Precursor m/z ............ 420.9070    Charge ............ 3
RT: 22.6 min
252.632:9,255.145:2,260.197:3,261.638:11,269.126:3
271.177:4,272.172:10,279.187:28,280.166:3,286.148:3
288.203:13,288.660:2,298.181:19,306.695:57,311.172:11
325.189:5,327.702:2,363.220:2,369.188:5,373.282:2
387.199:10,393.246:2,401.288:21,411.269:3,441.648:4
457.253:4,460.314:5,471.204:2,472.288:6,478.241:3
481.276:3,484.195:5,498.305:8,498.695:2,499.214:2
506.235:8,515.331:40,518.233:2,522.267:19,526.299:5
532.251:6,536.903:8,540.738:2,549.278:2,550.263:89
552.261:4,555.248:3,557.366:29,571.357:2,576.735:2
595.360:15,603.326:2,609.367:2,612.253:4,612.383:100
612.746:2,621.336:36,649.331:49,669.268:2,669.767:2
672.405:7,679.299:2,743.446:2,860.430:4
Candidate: ERTYVPNLLR (confident, 99%)
Modifications: none
Chemical formula: C56H93N17O16
Calculated monoisotopic mass: 1259.6986 Da
Precursor mass error: +0.4 ppm
Intensity explained: 71%
Cleavages seen: 7 of 9
Annotation: 288.203 = y2, 401.288 = y3, 515.331 = y4, 612.383 = y5, 306.695 = y5++, 286.148 = b2, 387.199 = b3, 550.263 = b4, 649.331 = b5, 860.430 = b7, 271.177 = y2-NH3, 498.305 = y4-NH3, 595.360 = y5-NH3, 298.181 = y5-NH3++, 269.126 = b2-NH3, 369.188 = b3-H2O, 532.251 = b4-H2O, 522.267 = a4, 621.336 = a5, 311.172 = int. VPN, 325.189 = int. PNL

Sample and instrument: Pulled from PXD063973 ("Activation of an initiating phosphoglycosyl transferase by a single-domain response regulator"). This sample is of Myxococcus xanthus DK 1622 origin. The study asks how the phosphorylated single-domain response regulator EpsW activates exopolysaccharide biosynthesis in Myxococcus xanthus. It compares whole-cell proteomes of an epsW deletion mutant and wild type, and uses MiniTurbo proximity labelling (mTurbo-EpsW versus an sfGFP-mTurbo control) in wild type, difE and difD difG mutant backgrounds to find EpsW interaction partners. Recorded for this sample: strain: DK1622 background; material: cells. Proteins were subjected to digestion with trypsin. Mass spectrometer: Orbitrap Exploris 480. Fragmentation method: HCD.